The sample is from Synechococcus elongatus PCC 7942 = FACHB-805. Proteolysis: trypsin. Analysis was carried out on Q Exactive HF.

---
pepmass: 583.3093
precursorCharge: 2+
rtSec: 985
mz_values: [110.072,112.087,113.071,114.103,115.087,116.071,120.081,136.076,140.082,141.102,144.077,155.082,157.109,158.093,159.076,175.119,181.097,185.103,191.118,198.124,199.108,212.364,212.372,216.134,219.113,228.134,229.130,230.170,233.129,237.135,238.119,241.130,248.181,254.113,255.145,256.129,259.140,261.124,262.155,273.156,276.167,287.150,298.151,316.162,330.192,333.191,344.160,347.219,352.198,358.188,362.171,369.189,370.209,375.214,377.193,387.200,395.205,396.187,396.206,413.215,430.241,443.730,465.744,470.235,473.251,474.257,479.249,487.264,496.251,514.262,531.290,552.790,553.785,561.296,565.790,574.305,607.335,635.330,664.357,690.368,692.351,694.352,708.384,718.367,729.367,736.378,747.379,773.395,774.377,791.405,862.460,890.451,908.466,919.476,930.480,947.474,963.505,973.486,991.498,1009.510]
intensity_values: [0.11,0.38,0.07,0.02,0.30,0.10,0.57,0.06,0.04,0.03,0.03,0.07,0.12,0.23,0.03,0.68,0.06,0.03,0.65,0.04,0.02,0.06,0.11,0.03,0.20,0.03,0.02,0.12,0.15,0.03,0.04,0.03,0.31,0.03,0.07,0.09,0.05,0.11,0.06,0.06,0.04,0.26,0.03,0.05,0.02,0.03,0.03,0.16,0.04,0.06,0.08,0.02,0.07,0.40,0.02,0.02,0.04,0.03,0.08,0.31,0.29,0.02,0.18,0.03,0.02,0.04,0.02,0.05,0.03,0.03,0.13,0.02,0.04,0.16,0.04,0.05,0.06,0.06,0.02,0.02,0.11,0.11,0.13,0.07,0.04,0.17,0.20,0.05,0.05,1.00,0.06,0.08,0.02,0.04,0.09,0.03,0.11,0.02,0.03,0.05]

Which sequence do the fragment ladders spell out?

In neutral form, the 2+ precursor at m/z 583.3093 has a mass of 1164.604 Da.

Here is the y series, read from the C-terminus and starting from water plus a proton (19.018):
y1 175.119: +156.101 = R
y2 276.167: +101.048 = T
y3 333.191: +57.024 = G
y4 430.241: +97.050 = P
y5 531.290: +101.049 = T
y6 694.352: +163.062 = Y
y7 791.405: +97.053 = P
Last y ion to whole peptide (MH+): 374.21 = an unread stretch

The b series goes from the N-terminus, and its starting value is a proton (1.007):
b2 219.113: +218.106 = tentatively A + F, order unknown
b3 375.214: +156.101 = R
b5 635.330: +260.116 = tentatively L/I + M(+15.99), or P + Y, order unknown
b6 736.378: +101.048 = T
b8 890.451: +154.073 = tentatively G + P, order unknown
b9 991.498: +101.047 = T
From the last b ion up to MH+ less water: 156.10 = R

These singly charged ions give only part of the sequence: [gap 218.106]RPYTPGTR.

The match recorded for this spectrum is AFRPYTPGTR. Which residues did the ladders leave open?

AF accounts for the 218.106 gap (calc. 218.106).
Total: 1164.604 Da calculated, 1164.604 Da from the precursor.

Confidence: 99%
Annotation:
791.41,y7
175.12,y1
191.12,a2
120.08,imm F
375.21,b3
112.09,imm R-NH3
413.22,y4-NH3
430.24,y4
158.09,y1-NH3
219.11,b2
465.74,y8-NH3^2
736.38,b6
347.22,a3
233.13,internal-PY-CO
708.38,a6
531.29,y5
157.11,y1-H2O
694.35,y6
963.51,a9
261.12,internal-PY
930.48,y8-NH3
256.13,internal-TPG
890.45,b8
362.17,internal-PYT
396.21,y7^2
718.37,b6-H2O
155.08,internal-PG
862.46,a8
635.33,b5
181.10,internal-TP-H2O
136.08,imm Y
358.19,b3-NH3
607.34,a5
259.14,y2-NH3
574.31,p-H2O^2
316.16,y3-NH3
774.38,y7-NH3
773.40,y7-H2O
474.26,y8^2
276.17,y2
238.12,internal-TPG-H2O
514.26,y5-NH3
333.19,y3
991.50,b9
159.08,internal-GT
496.25,b9^2
344.16,internal-PYT-H2O
973.49,b9-H2O
387.20,y7-H2O^2
199.11,internal-TP